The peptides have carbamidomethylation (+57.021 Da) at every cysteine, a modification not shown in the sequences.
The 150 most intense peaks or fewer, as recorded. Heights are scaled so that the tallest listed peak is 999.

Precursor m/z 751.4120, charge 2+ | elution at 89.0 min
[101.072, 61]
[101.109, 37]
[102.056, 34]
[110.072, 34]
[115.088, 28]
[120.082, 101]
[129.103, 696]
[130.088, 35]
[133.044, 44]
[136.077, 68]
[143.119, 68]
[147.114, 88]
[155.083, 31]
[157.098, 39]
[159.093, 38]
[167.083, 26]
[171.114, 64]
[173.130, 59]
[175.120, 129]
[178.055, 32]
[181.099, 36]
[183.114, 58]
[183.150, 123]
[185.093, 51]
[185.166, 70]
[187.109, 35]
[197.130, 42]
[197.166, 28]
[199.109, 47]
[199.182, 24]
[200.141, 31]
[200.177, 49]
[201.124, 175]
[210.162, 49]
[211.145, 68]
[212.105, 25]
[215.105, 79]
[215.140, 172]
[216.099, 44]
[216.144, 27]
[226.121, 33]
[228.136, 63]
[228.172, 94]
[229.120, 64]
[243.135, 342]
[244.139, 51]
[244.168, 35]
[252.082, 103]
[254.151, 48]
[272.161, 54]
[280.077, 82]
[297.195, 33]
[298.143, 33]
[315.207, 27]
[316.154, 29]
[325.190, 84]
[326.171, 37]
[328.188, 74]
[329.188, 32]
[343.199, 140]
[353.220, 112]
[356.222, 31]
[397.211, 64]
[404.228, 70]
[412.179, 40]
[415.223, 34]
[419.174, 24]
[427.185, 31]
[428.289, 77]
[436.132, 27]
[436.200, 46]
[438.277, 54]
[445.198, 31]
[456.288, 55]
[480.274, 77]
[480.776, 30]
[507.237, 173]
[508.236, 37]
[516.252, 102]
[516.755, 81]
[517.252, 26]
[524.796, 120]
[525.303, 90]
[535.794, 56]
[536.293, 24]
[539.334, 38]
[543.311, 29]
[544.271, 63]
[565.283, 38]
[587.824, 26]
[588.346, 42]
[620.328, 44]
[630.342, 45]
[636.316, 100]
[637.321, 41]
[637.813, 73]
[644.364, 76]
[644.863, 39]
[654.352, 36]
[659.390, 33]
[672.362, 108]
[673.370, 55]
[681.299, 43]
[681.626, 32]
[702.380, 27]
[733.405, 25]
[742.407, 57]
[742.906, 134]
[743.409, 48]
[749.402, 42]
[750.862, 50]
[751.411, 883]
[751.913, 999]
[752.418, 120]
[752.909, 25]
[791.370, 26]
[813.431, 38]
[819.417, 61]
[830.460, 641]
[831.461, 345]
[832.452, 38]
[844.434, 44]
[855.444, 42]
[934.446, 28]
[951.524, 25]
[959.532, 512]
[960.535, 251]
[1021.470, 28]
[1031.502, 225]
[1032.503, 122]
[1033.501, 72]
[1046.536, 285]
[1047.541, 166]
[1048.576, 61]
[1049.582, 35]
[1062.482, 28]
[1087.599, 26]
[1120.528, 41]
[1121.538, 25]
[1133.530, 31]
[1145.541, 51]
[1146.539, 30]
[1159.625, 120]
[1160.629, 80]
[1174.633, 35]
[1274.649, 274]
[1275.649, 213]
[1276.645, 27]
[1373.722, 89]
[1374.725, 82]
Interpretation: KVDLSQ(deam)PLIATCR
Estimated confidence: 0.99
Modified residues: deamidation on Q6
Elemental formula: C64H112N18O21S
Calculated mass: 1500.7970 Da
Error: +8.3 ppm
Matched intensity: 46%
Bond coverage: 10 of 12
Protein: Thiosulfate sulfurtransferase (TST, Q16762)
Position in protein: 237-249
Neutral mass: 1500.809 Da
Labelled peaks: 175.120 is y1, 436.200 is y3, 507.237 is y4, 620.328 is y5, 733.405 is y6, 830.460 is y7, 1046.536 is y9, 1159.625 is y10, 1274.649 is y11, 1373.722 is y12, 228.172 is b2, 343.199 is b3, 456.288 is b4, 672.362 is b6, 419.174 is y3-NH3, 813.431 is y7-NH3, 210.162 is b2-H2O, 211.145 is b2-NH3, 325.190 is b3-H2O, 326.171 is b3-NH3, 438.277 is b4-H2O, 654.352 is b6-H2O, 101.109 is a1, 200.177 is a2, 315.207 is a3, 428.289 is a4, 644.364 is a6, 742.407 is prec-H2O 2+, 751.411 is prec 2+, 298.143 is internal DLS-H2O, 316.154 is internal DLS, 328.188 is internal VDL, 415.223 is internal VDLS, 445.198 is internal DLSQ(deam), 133.044 is immonium C(cam), 329.188 is internal VDL M+1, 508.236 is y4 M+1, 673.370 is b6 M+1, 751.913 is prec 2+ M+1, 752.418 is prec 2+ M+2, 831.461 is y7 M+1, 1047.541 is y9 M+1, 1160.629 is y10 M+1, 1275.649 is y11 M+1, 1276.645 is y11 M+2, 1374.725 is y12 M+1

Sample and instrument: Organism(s): Homo sapiens. Experimental condition: method: Q Exactive, LC-MS/MS. Cleaved with trypsin. Fragmentation type: HCD.